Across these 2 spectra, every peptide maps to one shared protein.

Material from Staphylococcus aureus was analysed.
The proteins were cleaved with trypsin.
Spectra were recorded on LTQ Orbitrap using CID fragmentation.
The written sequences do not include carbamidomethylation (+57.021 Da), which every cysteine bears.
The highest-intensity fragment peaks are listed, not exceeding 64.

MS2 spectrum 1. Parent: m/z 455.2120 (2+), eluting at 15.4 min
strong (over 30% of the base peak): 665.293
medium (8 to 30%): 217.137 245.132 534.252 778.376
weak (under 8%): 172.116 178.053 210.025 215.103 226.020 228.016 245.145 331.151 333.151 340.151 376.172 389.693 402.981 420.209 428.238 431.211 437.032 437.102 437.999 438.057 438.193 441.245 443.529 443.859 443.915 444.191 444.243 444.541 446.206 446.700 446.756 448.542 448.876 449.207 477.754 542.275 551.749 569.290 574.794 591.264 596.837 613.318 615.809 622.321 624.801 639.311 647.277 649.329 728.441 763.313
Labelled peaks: a2 (217.137); b2 (245.132); y6++ (333.151); b3 (376.172); y7++ (389.693); y4 (420.209); p-H2O++ (446.206); p-NH3++ (446.700); y5 (534.252); b5 (591.264); y6-H2O (647.277); y6 (665.293); b7 (763.313); y7 (778.376)
Candidate peptides:
1) MLMNTGDK 99%

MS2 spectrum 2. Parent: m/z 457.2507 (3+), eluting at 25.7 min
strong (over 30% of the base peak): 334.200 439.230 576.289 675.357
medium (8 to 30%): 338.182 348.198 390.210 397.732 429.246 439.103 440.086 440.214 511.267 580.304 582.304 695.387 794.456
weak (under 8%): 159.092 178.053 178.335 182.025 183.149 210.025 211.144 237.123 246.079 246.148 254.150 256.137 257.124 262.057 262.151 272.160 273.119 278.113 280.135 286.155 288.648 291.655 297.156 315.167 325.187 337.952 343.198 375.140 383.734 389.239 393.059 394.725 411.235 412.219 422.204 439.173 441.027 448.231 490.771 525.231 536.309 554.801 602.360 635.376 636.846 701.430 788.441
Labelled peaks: immonium W (159.092); a2 (183.149); b2 (211.144); b4++ (256.137); y2 (262.151); y4-NH3++ (280.135); internal VW (286.155); y4++ (288.648); b5++ (291.655); y5++ (338.182); b6++ (348.198); y3 (390.210); y6++ (394.725); b7++ (397.732); b8++ (490.771); b4 (511.267); b9++ (554.801); y4 (576.289); y9++ (580.304); b5 (582.304); y10++ (636.846); y5 (675.357); b6 (695.387); y6 (788.441); b7 (794.456)
Candidate peptides:
1) PIYHAIVWQSR 99%

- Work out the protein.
  Glycerol kinase (glpK, P63741).

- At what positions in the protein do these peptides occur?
  PIYHAIVWQSR (95-105), MLMNTGDK (270-277).

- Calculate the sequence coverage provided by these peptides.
  Sequence coverage is 4% (19 of 498 residues).